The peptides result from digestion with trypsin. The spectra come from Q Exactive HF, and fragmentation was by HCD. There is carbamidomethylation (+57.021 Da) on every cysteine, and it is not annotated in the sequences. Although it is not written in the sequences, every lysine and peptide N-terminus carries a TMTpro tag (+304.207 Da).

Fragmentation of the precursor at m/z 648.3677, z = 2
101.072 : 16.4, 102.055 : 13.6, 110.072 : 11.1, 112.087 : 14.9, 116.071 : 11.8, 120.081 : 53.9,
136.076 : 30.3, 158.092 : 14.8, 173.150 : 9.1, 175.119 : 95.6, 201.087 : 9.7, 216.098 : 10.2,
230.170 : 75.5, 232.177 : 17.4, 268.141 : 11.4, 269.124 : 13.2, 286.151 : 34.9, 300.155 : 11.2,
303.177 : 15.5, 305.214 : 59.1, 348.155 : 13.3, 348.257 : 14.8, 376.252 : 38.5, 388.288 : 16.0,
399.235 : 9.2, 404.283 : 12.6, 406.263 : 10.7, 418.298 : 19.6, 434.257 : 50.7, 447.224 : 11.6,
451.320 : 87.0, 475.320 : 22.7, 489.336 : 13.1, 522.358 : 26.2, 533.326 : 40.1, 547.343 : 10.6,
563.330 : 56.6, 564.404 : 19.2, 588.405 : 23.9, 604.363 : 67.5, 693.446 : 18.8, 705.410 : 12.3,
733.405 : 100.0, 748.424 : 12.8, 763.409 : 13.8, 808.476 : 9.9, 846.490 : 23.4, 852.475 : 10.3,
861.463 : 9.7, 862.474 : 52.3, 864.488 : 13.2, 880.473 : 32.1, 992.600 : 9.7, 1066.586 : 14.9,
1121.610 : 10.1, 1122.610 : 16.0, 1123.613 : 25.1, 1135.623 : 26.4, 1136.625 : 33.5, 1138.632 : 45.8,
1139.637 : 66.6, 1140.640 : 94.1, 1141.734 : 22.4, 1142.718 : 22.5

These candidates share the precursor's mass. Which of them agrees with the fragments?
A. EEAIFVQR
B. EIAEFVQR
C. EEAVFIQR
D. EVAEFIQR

D: EVAEFIQR. Number of matched b and y ions: 5 for A, 6 for B, 8 for C and 11 for D.

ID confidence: very high
Fragment annotation:
101.072: imm Q
102.055: imm E
112.087: imm R-NH3
120.081: imm F
158.092: y1-NH3
175.119: y1
286.151: y2-NH3
300.155: internal VAE
303.177: y2
305.214: whole tag
348.155: internal AEF
399.235: y3-NH3
406.263: a1
434.257: b1
447.224: internal VAEF
533.326: b2
563.330: y4
604.363: b3
705.410: a4
733.405: b4
763.409: y6
852.475: a5
862.474: y7
880.473: b5
1121.610: b7